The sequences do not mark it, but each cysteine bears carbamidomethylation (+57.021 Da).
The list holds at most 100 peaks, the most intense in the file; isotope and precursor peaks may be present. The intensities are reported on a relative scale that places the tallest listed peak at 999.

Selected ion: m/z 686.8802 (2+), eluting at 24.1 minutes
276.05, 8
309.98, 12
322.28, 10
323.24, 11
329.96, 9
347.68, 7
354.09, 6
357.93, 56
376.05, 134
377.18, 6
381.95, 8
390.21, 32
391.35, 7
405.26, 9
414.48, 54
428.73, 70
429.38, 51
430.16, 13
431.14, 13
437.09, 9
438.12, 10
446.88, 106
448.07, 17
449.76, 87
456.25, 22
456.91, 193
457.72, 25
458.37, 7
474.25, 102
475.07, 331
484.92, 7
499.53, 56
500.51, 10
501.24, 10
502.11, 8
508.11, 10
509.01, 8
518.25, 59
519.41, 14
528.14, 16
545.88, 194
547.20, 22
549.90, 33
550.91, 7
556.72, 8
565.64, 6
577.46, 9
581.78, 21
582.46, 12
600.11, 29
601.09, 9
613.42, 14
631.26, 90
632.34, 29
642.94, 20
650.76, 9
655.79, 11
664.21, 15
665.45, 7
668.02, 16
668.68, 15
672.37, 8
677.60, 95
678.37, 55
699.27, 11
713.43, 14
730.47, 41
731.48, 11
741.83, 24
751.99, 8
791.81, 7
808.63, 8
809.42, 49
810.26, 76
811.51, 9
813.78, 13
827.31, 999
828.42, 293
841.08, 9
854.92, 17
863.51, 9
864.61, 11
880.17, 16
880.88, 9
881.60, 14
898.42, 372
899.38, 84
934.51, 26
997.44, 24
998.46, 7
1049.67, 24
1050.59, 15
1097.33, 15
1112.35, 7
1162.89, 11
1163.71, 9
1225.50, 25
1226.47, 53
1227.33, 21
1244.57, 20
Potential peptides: {"(pyro)-QYTVAPVIKNEK": "firm, 99%"}
Elemental formula: C63H101N15O19; Theoretical neutral mass: 1371.7398 Da; Matched intensity: 74%; Cleavages seen: 8 of 11; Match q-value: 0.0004; Protein: 23S rRNA m(5)U-1939 methyltransferase (C8U37_10689, A0A2T5IMB5); Position in protein: 4-15; Species: Trichococcus patagoniensis; Neutral mass: 1371.746 Da; Order taken from the database: Q1-Y2, I8-K9, N10-E11
Annotated peaks:
357.93: b3-H2O
376.05: b3
377.18: b3 iso1
390.21: y3
391.35: y3 iso1
446.88: a4
449.76: y8 2+
456.91: b4-H2O
457.72: b4-H2O iso1
475.07: b4
545.88: b5
549.90: y10 2+
631.26: y5
632.34: y5 iso1
677.60: parent-H2O 2+
730.47: y6
731.48: y6 iso1
809.42: y7-H2O
810.26: y7-NH3
827.31: y7
828.42: y7 iso1
898.42: y8
899.38: y8 iso1
997.44: y9
998.46: y9 iso1
1226.47: b11
1227.33: b11 iso1
1244.57: y11-NH3

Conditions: The biological source of the sample is Trichococcus patagoniensis. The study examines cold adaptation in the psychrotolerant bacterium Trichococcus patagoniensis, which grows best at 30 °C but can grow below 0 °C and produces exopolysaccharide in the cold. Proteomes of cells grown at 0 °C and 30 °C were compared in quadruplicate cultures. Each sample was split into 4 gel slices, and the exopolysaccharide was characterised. Experimental condition: strain: DSM 18806T; material: cells; treatment: growth at 0 °C; extract: French press lysate, in-gel tryptic digest; fraction: gel slice b. The digestion used trypsin. Instrument: LTQ Orbitrap, CID. Fragment m/z values are accurate only to about 0.5.